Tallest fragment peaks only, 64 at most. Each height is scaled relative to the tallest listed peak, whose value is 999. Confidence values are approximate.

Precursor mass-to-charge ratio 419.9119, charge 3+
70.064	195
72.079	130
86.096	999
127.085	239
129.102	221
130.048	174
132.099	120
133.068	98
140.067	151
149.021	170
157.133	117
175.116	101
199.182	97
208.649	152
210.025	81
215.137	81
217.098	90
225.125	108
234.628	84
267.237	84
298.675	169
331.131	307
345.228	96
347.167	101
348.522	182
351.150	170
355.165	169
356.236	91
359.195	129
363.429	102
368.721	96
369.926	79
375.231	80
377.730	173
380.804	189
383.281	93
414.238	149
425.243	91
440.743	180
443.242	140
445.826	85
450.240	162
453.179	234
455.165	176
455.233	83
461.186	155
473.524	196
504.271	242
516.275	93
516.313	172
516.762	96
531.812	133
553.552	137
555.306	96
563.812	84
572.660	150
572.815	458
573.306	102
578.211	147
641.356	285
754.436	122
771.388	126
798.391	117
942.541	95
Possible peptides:
1. LLREELESLR	0.99
Molecular formula: C54H96N16O18 | Precursor mass error: +4.0 ppm | Bonds covered: 7 of 9 | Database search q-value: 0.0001 | From protein: Iron transporter (iucA, I3R9H0) | Organism: Haloferax mediterranei | Neutral mass: 1256.714 Da | Order taken from the database: S8-L9
Identified fragments:
86.096,imm L/I
175.116,y1+
199.182,a2+
368.721,b6-H2O++
375.231,y3+
377.730,b6++
383.281,b3+
414.238,precursor-NH3+++
443.242,internal LESL
504.271,y4+
516.275,y8++
563.812,y9-H2O++
572.815,y9++
641.356,b5+
754.436,b6+

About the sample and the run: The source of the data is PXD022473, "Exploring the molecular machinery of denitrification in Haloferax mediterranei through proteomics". Organism(s): Haloferax mediterranei ATCC 33500. Experimental condition: strain: R-4 (ATCC 33500); material: membrane fraction (detergent micelles); genotype: wild type; treatment: anaerobic with 50 mM nitrate (denitrifying); time: 6 days anaerobic incubation; medium: 20% salt water with 0.5% yeast extract; extract: Triton X-100 solubilised membrane proteins; method: reversed-phase peptide LC, positive ESI QTOF, Auto MS/MS. Protein cleavage by trypsin. Precursor fragmentation: CID.